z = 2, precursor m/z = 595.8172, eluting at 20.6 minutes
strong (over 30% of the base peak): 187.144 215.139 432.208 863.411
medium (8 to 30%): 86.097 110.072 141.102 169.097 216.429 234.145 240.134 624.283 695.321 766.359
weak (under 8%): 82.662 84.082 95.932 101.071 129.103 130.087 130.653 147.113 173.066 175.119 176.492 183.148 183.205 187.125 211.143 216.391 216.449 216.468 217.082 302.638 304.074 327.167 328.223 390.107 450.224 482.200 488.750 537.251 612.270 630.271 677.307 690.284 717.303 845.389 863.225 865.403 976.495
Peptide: TLLPAASSSESK (confidence 0.99)
Modifications: none | Formula: C50H87N13O20 | Theoretical neutral mass: 1189.6190 Da | Precursor error: +0.7 ppm | Matched intensity: 83% | Backbone bonds with an ion: 9 of 11 | Precursor neutral mass: 1189.620 Da | Stretches of unproven order: T1-L2, S9-E10
Marked peaks: 147.113 y1 | 234.145 y2 | 450.224 y4 | 537.251 y5 | 624.283 y6 | 695.321 y7 | 766.359 y8 | 863.411 y9 | 432.208 y9++ | 976.495 y10 | 488.750 y10++ | 215.139 b2 | 328.223 b3 | 129.103 y1-H2O | 130.087 y1-NH3 | 677.307 y7-H2O | 187.144 a2 | 141.102 int PA-CO | 169.097 int PA | 183.148 int LP-CO | 211.143 int LP | 217.082 int SE | 240.134 int PAA | 327.167 int PAAS | 84.082 imm. K-NH3 | 86.097 imm. L/I

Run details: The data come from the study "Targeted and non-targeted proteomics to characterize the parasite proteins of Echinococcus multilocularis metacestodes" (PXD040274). The sample comes from Echinococcus multilocularis. The sample: material: metacestode vesicle tissue; method: nanoLC C18, Q Exactive, data-dependent label-free. Cleavage enzyme: trypsin. The data were collected using HCD fragmentation.